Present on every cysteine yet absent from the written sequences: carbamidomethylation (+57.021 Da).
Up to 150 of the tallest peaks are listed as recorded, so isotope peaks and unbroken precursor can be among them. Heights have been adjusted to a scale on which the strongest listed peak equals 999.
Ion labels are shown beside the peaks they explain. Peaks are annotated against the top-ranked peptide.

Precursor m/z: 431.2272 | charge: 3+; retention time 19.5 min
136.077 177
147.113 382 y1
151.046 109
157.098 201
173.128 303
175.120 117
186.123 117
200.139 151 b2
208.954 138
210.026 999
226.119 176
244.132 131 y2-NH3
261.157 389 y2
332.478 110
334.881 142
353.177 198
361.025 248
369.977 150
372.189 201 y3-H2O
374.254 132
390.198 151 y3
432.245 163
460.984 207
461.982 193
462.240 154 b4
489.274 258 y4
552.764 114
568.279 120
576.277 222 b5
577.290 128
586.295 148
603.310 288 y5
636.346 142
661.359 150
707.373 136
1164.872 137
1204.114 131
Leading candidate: AKFDNLNVENK
Probability correct: 0.99
Competing matches: -
Mods: none; Formula: C56H90N16O19; Monoisotopic mass: 1290.6568 Da; Precursor error: +2.3 ppm; Bond coverage: 8 of 10; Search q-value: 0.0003; Neutral mass: 1290.660 Da; Residues the ladder does not order: A1-K2, F3-D4

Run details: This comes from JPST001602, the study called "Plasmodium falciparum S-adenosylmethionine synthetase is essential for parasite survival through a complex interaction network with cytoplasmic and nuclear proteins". Recorded for this sample: organism: Plasmodium falciparum; strain: NF54; extract: streptavidin pull-down of biotinylated proteins; method: nanoLC-MS/MS Orbitrap Exploris 480 DDA positive mode. Digestion of the proteins employed trypsin. Fragmentation = HCD.